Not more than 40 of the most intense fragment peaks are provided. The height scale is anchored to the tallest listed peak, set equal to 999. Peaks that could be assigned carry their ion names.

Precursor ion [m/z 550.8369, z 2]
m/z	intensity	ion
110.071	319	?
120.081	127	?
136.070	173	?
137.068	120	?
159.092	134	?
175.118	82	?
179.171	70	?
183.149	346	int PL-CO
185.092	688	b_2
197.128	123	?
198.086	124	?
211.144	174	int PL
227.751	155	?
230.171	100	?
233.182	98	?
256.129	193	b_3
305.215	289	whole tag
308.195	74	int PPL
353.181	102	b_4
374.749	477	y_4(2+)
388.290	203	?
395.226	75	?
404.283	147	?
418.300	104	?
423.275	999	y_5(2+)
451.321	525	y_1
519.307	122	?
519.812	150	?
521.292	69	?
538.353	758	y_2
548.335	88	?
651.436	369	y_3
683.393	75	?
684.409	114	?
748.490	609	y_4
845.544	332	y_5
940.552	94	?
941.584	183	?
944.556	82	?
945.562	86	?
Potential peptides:
* (ac)-AAAPPLSK(tmtpro) (high)
Modifications: acetylation on the N-terminus and a TMTpro tag on K8
Elemental formula: C44[13C]7H86N10[15N]2O14
Precursor mass error: +2.8 ppm
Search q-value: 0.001
Protein match: BUD13 homolog (BUD13, Q9BRD0)
Protein positions: 2-9
Measured neutral mass: 1099.659 Da
Stretches of unproven order: A1-A2

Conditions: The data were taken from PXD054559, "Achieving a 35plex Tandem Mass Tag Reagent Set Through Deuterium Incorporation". Sample from Homo sapiens. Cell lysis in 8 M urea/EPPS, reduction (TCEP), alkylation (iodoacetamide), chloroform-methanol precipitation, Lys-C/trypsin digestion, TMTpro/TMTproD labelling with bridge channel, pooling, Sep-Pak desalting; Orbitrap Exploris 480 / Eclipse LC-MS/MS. The sample: material: cells. Protease: trypsin. MS/MS fragmentation: HCD.